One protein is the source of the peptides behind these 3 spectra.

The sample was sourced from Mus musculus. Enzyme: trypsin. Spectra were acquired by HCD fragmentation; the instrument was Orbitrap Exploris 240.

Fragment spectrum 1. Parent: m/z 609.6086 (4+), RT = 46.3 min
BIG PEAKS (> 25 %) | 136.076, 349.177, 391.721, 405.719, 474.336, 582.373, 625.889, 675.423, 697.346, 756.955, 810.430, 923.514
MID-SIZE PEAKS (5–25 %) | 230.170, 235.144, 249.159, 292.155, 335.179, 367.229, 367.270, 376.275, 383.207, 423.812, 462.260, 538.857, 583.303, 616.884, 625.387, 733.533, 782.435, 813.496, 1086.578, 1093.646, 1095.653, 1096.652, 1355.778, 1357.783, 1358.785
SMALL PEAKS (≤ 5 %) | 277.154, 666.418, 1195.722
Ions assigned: 376.275 y1; 733.533 y2; 367.270 y2²⁺; 423.812 y3²⁺; 474.336 y4²⁺; 538.857 y5²⁺; 582.373 y6²⁺; 625.889 y7²⁺; 675.423 y8²⁺; 756.955 y9²⁺; 813.496 y10²⁺; 367.229 b1; 583.303 b3; 292.155 b3²⁺; 697.346 b4; 349.177 b4²⁺; 810.430 b5; 405.719 b5²⁺; 923.514 b6; 462.260 b6²⁺; 1086.578 b7; 616.884 y7-H2O²⁺; 666.418 y8-H2O²⁺; 782.435 a5; 249.159 int(LY-CO); 277.154 int(LY); 136.076 Y immonium; 230.170 whole tag
Sequence: [TMT6plex]-HSENILYVSSETIK[TMT6plex]K[TMT6plex]
Estimated confidence: 99%

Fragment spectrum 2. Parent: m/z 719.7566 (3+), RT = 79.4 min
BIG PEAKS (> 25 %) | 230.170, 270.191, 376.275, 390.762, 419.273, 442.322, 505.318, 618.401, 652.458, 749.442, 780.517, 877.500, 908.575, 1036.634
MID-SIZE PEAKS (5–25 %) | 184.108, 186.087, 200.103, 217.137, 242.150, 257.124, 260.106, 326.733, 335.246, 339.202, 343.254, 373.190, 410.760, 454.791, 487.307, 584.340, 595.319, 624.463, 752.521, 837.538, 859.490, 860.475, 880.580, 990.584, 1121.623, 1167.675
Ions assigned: 376.275 y1; 505.318 y2; 618.401 y3; 749.442 y4; 877.500 y5; 990.584 y6; 1121.623 y7; 343.254 b1; 442.322 b2; 652.458 b4; 780.517 b5; 837.538 b6; 908.575 b7; 1036.634 b8; 1167.675 b9; 487.307 y2-H2O; 859.490 y5-H2O; 860.475 y5-NH3; 624.463 a4; 752.521 a5; 880.580 a7; 186.087 int(QG); 200.103 int(AQ); 242.150 int(LQ); 257.124 int(QGA); 260.106 int(QM); 339.202 int(PLQ); 373.190 int(QML); 595.319 int(PLQGAQ); 230.170 whole tag
Sequence: [TMT6plex]-IVPLQGAQMLQMLEK[TMT6plex]
Estimated confidence: 99%

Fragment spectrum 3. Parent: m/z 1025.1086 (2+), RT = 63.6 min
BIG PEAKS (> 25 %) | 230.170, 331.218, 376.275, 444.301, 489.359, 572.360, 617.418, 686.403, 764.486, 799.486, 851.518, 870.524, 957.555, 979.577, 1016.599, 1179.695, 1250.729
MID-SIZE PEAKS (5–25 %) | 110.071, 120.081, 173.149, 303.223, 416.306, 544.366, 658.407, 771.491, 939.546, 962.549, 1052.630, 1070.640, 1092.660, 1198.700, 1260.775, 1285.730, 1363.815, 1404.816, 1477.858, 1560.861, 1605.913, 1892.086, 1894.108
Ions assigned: 376.275 y1; 489.359 y2; 617.418 y3; 764.486 y4; 851.518 y5; 979.577 y6; 1092.660 y7; 1179.695 y8; 1250.729 y9; 1363.815 y10; 1477.858 y11; 1605.913 y12; 331.218 b1; 444.301 b2; 572.360 b3; 686.403 b4; 799.486 b5; 870.524 b6; 957.555 b7; 1070.640 b8; 1198.700 b9; 1285.730 b10; 1560.861 b12; 962.549 y6-NH3; 939.546 b7-H2O; 1052.630 b8-H2O; 303.223 a1; 416.306 a2; 544.366 a3; 658.407 a4; 771.491 a5; 1016.599 parent-NH3²⁺; 120.081 F immonium; 230.170 whole tag
Sequence: [TMT6plex]-TIQNLASIQSFQIK[TMT6plex]
Estimated confidence: 99%

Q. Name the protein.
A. Glycine N-acyltransferase (Glyat, Q91XE0).

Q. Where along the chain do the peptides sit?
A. IVPLQGAQMLQMLEK (2-16), TIQNLASIQSFQIK (114-127), HSENILYVSSETIKK (128-142).

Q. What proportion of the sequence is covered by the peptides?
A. They account for 44 of the protein's 296 residues (15%).